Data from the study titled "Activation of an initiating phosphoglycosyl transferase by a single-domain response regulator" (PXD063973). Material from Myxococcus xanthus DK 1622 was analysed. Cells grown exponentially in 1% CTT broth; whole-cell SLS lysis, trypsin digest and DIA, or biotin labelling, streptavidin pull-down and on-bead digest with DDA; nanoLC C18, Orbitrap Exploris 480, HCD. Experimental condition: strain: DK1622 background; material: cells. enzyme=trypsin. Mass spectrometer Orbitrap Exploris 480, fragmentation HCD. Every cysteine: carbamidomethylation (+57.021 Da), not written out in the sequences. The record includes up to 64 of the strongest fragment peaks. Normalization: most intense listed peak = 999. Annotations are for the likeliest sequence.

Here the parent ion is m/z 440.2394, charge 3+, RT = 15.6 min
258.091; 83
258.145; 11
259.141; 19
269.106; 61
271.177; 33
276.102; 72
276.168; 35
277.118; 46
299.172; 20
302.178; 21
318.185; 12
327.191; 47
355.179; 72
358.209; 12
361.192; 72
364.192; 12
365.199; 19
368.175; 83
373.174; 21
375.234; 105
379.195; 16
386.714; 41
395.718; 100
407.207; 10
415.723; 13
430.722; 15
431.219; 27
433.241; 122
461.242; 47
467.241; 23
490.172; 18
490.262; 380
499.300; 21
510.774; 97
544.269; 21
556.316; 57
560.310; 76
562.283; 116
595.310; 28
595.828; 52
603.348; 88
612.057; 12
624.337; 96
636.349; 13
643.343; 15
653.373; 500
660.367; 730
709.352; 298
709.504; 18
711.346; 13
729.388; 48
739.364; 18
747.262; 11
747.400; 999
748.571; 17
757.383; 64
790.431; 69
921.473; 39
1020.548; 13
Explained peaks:
499.30  y4
556.32  y5
653.37  y6
327.19  y6^2
790.43  y7
395.72  y7^2
921.47  y8
461.24  y8^2
1020.55  y9
510.77  y9^2
560.31  y10^2
595.83  y11^2
624.34  y12^2
299.17  b4
636.35  y6-17
271.18  a4
368.18  int(VMH)
467.24  int(VVMH)
Top candidate: AGAVVMHPGPINR - 99%
Molecular formula: C57H95N19O15S
Explained intensity: 27%
Bonds covered: 9 of 12
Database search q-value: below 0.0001
Organism: Myxococcus xanthus
Likely interfering peptide: MSGIDVTR (2+), giving b3 276.10, y2 276.17, y3 375.23, y4 490.26, y5 603.35, y6 660.37, y7 747.40